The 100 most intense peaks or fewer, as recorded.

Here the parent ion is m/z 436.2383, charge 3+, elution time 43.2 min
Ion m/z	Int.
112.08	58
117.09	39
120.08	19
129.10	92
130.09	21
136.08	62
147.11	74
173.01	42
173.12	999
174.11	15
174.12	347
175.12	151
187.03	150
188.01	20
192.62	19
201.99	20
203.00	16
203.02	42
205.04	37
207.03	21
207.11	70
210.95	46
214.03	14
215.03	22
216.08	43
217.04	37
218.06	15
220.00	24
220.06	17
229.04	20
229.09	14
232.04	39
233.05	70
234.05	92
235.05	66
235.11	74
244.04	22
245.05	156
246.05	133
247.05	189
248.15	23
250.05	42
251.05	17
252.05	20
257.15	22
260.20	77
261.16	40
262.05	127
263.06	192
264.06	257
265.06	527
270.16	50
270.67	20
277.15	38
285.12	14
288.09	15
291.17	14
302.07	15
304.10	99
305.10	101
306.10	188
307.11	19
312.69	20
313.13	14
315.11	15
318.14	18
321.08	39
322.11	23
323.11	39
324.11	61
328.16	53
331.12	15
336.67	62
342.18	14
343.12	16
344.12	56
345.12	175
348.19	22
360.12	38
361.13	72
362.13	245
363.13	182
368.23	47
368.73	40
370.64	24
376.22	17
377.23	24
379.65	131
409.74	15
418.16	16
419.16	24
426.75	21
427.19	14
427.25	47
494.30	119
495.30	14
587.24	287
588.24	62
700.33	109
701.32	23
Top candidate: GEREDLIAYLK
Estimated confidence: low, 45%
Runners-up: LNNPDTLTKYK - very low, 15%
The fragments do not clearly separate these candidates.
Precursor neutral mass: 1305.693 Da
Ions assigned (best match): {"147.11": "y1", "260.20": "y2", "494.30": "y4", "587.24": "b5", "700.33": "b6", "129.10": "y1-18", "130.09": "y1-17", "285.12": "b5-18^2", "136.08": "imm. Y", "495.30": "y4 M+1", "588.24": "b5 M+1", "701.32": "b6 M+1"}

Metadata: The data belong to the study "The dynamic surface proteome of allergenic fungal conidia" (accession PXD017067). The study profiles surface-exposed and secreted proteins of allergenic fungal conidia by trypsin shaving, comparing the Aspergillus fumigatus surface proteome across growth temperatures and germination stages, and extends the comparison to Alternaria alternata, Penicillium rubens and Cladosporium herbarum. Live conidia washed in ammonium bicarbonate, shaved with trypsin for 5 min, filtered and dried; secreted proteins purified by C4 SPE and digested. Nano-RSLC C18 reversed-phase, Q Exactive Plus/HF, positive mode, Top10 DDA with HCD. The protease used was trypsin.